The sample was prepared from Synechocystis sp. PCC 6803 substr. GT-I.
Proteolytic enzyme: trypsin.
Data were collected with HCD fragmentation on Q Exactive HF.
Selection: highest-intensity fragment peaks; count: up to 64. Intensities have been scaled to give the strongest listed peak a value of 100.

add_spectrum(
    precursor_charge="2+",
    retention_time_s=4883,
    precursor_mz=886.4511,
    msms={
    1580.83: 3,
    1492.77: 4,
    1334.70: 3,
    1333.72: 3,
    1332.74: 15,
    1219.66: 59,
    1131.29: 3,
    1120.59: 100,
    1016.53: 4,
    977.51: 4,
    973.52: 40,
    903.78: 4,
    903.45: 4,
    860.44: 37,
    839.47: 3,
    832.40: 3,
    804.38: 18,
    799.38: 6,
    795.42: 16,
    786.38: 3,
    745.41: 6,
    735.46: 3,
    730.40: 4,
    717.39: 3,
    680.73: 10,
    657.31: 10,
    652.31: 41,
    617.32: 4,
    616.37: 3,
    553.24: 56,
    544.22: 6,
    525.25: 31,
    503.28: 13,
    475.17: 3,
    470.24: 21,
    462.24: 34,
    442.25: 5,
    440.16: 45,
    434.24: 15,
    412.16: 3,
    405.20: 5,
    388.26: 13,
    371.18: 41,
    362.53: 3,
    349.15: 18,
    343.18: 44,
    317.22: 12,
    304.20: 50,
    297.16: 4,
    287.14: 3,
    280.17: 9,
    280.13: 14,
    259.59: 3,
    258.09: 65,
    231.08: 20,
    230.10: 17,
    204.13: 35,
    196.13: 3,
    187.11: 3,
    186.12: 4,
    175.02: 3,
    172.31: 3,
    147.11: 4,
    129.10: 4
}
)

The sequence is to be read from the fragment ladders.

The 2+ precursor ion, m/z 886.4511, has neutral mass 1770.888 Da.

y series read C-terminus first; origin at water plus a proton (19.018):
y1 147.11: +128.09 = K
y2 204.13: +57.02 = G
y3 317.22: +113.09 = L/I
y4 388.26: +71.04 = A
y5 503.28: +115.02 = D
y6 616.37: +113.09 = L/I
y7 745.41: +129.04 = E
y8 860.44: +115.03 = D
y9 973.52: +113.08 = L/I
y10 1120.59: +147.07 = F
y11 1219.66: +99.07 = V
y12 1332.74: +113.08 = L/I
y13 1492.77: +160.03 = C(+57.02)
From the end of the y ladder to the whole peptide (MH+): 279.12 = residues not identified by this step

b series (read from the N-terminus; start 1.007, a proton):
b(n) 280.13: +279.12 = residues not identified by this step
b(n) 440.16: +160.03 = C(+57.02)
b(n) 553.24: +113.08 = L/I
b(n) 652.31: +99.07 = V
b(n) 799.38: +147.07 = F

From these steps alone: (279.12 Da)C[+57.0215]LVFLDELDALGK. Each L may be isoleucine.

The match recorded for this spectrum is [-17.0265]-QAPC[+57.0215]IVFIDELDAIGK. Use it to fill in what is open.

- [-17.0265]-QAP: calculated 279.122, observed 279.12
Calculated mass 1770.886 Da; observed 1770.888 Da.

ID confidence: confident
Peak annotations:
y1-H2O	129.10
y1	147.11
y2-H2O	186.12
y2-NH3	187.11
y2	204.13
internal-PC[+57.0215]-CO	230.10
internal-PC[+57.0215]	258.09
b3	280.13
y3	317.22
internal-PC[+57.0215]I	371.18
y4	388.26
a4	412.16
b4	440.16
internal-PC[+57.0215]IV	470.24
y5	503.28
a5	525.25
b5	553.24
y6	616.37
internal-PC[+57.0215]IVF	617.32
b6	652.31
internal-PC[+57.0215]IVFI	730.40
y7	745.41
y14^2+	795.42
b7	799.38
y8	860.44
y9	973.52
y10	1120.59
y11	1219.66
y12	1332.74
y13	1492.77